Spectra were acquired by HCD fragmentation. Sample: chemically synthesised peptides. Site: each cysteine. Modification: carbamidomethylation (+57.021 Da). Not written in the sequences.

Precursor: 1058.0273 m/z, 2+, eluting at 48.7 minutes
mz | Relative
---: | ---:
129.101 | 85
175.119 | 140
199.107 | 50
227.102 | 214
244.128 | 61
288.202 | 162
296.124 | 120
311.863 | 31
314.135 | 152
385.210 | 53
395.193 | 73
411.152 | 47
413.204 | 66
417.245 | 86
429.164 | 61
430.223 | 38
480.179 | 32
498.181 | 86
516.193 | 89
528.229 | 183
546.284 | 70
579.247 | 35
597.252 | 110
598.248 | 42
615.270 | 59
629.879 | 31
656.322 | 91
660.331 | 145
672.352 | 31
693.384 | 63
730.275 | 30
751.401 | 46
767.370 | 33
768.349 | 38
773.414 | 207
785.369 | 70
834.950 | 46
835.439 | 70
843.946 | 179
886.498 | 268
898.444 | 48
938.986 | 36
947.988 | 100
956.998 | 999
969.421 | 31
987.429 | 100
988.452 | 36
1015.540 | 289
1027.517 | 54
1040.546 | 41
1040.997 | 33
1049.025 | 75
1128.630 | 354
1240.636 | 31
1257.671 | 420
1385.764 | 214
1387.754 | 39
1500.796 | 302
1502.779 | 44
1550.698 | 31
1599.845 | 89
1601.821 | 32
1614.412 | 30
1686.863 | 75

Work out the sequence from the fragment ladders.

The precursor, m/z 1058.0273 with charge state 2+, has neutral mass 2114.040 Da.

The y series goes from the C-terminus, and its starting value is water plus a proton (19.018):
y1 175.119: +156.101 = R
y2 288.202: +113.083 = L/I
y3 417.245: +129.043 = E
y4 546.284: +129.039 = E
y5 660.331: +114.047 = N
y6 773.414: +113.083 = L/I
y7 886.498: +113.084 = L/I
y8 1015.540: +129.042 = E
y9 1128.630: +113.090 = L/I
y10 1257.671: +129.041 = E
y11 1385.764: +128.093 = K
y12 1500.796: +115.032 = D
y13 1599.845: +99.049 = V
Remainder from the last y ion to MH+: 515.20 = residues not identified by this step

b-ion ladder, read starting at the N-terminus, from a single proton (1.007):
b? 429.164: +428.157 = residues not identified by this step
b? 516.193: +87.029 = S
b? 615.270: +99.077 = V
b? 987.429: +372.159 = maybe W + W

That gives <428.157>SVDKELELLNEELR; these steps do not settle the rest. I and L are not distinguished.

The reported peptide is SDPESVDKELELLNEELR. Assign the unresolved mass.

The gap of 428.157 is SDPE, calculated 428.154.
The peptide's calculated mass is 2114.038 Da.

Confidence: 0.99
Identified fragments: 175.119 = y1, 199.107 = internal PE-28, 227.102 = internal PE, 244.128 = internal DK, 288.202 = y2, 296.124 = internal PES-18, 314.135 = internal PES, 411.152 = b4-18, 413.204 = internal PESV, 417.245 = y3, 429.164 = b4, 498.181 = b5-18, 516.193 = b5, 528.229 = internal PESVD, 546.284 = y4, 597.252 = b6-18, 615.270 = b6, 656.322 = internal PESVDK, 660.331 = y5, 693.384 = y11^2, 773.414 = y6, 834.950 = y14-18^2, 835.439 = y14-17^2, 843.946 = y14^2, 886.498 = y7, 947.988 = y16-18^2, 956.998 = y16^2, 969.421 = b9-18, 987.429 = b9, 1015.540 = y8, 1049.025 = p-18^2, 1128.630 = y9, 1240.636 = y10-17, 1257.671 = y10, 1385.764 = y11, 1500.796 = y12, 1599.845 = y13